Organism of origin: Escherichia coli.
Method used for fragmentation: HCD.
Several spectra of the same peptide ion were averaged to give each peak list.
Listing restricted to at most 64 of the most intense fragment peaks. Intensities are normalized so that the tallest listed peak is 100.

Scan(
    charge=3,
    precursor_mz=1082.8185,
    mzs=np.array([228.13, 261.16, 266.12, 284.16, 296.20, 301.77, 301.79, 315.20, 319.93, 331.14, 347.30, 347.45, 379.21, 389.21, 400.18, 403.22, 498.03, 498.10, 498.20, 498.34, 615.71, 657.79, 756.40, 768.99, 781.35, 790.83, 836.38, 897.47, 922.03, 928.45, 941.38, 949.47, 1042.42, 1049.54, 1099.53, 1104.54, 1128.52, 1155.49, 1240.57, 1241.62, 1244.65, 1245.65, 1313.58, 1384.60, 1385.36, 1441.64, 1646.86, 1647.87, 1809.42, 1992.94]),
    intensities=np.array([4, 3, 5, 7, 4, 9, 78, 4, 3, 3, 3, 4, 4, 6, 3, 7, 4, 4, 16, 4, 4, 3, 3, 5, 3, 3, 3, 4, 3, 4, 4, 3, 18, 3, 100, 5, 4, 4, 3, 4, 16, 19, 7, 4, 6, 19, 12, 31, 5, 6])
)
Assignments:
y14+ 1441.64
y9+ 1042.42
y12+ 1313.58
y4+ 389.21
y8+ 941.38
y10+ 1155.49
y13+ 1384.60
y7+ 781.35
y2+ 261.16
Top hit: H(ph)LTYLGDAEIGDNVNIGAGTITC(cam)NYDGANK - 0.90
Chemical formula: C134H209N38O52PS | Calculated monoisotopic mass: 3245.4336 Da | Protein match: Bifunctional protein GlmU (glmU, P0ACC7) | Protein positions: 363-392 | Taxon: Escherichia coli | Stretches of unproven order: H1-I16, G19-T20, N24-D26, G27-A28, N29-K30